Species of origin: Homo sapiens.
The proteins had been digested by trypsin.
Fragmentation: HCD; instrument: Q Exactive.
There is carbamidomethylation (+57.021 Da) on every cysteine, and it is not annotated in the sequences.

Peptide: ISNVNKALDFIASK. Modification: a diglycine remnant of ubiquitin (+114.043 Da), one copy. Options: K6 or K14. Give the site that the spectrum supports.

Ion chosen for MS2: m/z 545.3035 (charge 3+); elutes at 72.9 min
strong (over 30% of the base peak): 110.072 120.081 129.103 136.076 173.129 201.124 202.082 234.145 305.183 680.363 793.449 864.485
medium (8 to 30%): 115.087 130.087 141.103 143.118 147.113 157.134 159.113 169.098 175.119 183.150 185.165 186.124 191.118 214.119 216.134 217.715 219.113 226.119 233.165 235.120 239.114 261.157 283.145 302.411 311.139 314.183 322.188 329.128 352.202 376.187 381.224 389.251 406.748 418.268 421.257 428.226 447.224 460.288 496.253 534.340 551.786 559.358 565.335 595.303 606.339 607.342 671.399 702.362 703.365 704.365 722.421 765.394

Judged by y2 at 234.145, y3 at 305.183 and y6 at 680.363, the fit is to K6 and not to K14. K6 bears the modification, and the peptide is ISNVNK[GG]ALDFIASK.

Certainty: very strong
Interpreted peaks: 120.081 imm F; 129.103 y1-H2O; 130.087 y1-NH3; 147.113 y1; 173.129 a2; 201.124 b2; 216.134 y2-H2O; 234.145 y2; 305.183 y3; 376.187 internal LDF; 418.268 y4; 428.226 internal NK[GG]A; 447.224 internal ALDF; 565.335 y5; 680.363 y6; 793.449 y7; 864.485 y8